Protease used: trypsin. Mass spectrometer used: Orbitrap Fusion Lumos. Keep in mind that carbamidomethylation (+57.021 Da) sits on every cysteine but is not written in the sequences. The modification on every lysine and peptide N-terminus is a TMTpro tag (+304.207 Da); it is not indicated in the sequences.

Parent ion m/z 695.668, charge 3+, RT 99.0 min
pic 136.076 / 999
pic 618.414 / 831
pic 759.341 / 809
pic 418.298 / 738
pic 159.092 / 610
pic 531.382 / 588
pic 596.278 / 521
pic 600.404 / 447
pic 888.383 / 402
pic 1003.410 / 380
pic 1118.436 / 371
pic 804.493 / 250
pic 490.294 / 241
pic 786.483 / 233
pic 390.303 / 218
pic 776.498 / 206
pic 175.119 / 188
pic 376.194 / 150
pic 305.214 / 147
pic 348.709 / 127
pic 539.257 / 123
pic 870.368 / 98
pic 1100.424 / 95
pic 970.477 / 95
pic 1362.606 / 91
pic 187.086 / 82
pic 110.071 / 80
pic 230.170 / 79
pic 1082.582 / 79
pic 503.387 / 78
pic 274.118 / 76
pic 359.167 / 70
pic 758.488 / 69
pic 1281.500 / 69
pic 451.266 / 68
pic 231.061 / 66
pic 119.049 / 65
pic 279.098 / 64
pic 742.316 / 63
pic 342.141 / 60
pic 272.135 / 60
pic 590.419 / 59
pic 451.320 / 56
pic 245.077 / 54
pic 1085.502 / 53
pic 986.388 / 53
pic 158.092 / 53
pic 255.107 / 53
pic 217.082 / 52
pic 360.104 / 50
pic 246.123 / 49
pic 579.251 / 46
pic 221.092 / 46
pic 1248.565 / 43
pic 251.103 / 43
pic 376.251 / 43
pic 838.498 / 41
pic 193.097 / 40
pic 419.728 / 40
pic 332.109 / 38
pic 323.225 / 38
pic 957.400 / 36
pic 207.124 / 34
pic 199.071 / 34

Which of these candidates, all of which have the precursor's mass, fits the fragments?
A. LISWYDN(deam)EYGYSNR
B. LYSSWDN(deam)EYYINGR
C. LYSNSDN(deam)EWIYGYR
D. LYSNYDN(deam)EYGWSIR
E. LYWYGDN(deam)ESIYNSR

A
Match counts for b and y ions: 14 for A, 2 for B, 2 for C, 2 for D and 4 for E.

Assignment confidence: 0.99
Marked peaks: 136.08 imm. Y | 158.09 y1-17 | 159.09 imm. W | 175.12 y1 | 193.10 YG-28 internal | 217.08 N(deam)E-28 internal | 221.09 YG internal | 231.06 DN(deam) internal | 245.08 N(deam)E internal | 246.12 SW-28 internal | 251.10 YS internal | 272.14 y2-17 | 274.12 SW internal | 279.10 YD internal | 305.21 intact tag | 359.17 y3-17 | 360.10 DN(deam)E internal | 376.19 y3 | 390.30 a1 | 418.30 b1 | 503.39 a2 | 531.38 b2 | 539.26 y4 | 579.25 y5-17 | 590.42 a3 | 596.28 y5 | 600.40 b3-18 | 618.41 b3 | 742.32 y6-17 | 759.34 y6 | 776.50 a4 | 786.48 b4-18 | 804.49 b4 | 870.37 y7-18 | 888.38 y7 | 986.39 y8-17 | 1003.41 y8 | 1082.58 b6 | 1100.42 y9-18 | 1118.44 y9 | 1281.50 y10